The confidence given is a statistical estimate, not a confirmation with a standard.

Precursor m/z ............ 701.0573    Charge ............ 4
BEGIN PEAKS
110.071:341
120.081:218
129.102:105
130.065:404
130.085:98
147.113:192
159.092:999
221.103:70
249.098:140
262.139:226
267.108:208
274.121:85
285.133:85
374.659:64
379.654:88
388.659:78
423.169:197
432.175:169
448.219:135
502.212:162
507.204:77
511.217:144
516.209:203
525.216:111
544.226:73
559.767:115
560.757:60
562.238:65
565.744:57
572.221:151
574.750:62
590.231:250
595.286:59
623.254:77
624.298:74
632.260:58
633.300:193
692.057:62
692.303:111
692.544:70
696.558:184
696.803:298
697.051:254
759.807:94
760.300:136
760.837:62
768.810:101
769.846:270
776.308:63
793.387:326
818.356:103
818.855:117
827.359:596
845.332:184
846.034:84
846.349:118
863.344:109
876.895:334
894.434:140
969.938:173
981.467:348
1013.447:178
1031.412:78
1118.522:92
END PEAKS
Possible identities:
1) EHEGHWSWVDGTDFHSTPTFWDK	99%
Mods: none | Formula: C129H165N33O39 | Error: +2.1 ppm | Neutral mass: 2800.200 Da | Stretches of unproven order: E1-H2, E3-H5, G11-D13, P18-T19
Fragment matches: immonium H = 110.071; immonium F = 120.081; y1-H2O = 129.102; y1-NH3 = 130.085; y1 = 147.113; immonium W = 159.092; b2-H2O = 249.098; y2 = 262.139; b2 = 267.108; internal-WS = 274.121; internal-FH = 285.133; b6-H2O(2+) = 379.654; b6(2+) = 388.659; b7-H2O(2+) = 423.169; b7(2+) = 432.175; y3 = 448.219; b8-H2O(2+) = 516.209; b8(2+) = 525.216; y9(2+) = 559.767; a5 = 562.238; b9-H2O(2+) = 565.744; b5-H2O = 572.221; b9(2+) = 574.750; b5 = 590.231; y4 = 595.286; b10-H2O(2+) = 623.254; y10-H2O(2+) = 624.298; b10(2+) = 632.260; y10(2+) = 633.300; prec-H2O(4+) = 696.558; prec-NH3(4+) = 696.803; prec-NH3(4+)+i = 697.051; b13-H2O(2+) = 759.807; y13-H2O(2+) = 760.837; b13(2+) = 768.810; y13(2+) = 769.846; b6 = 776.308; y6 = 793.387; y14-H2O(2+) = 818.356; y14-NH3(2+) = 818.855; y14(2+) = 827.359; b7-H2O = 845.332; b7 = 863.344; y15(2+) = 876.895; y7 = 894.434; y16(2+) = 969.938; y8 = 981.467; y17(2+) = 1013.447; b8-H2O = 1031.412; y9 = 1118.522

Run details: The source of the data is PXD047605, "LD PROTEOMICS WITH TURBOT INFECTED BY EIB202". Sample species: Scophthalmus maximus. The digesting enzyme was trypsin. Spectra from Q Exactive HF, fragmentation method HCD.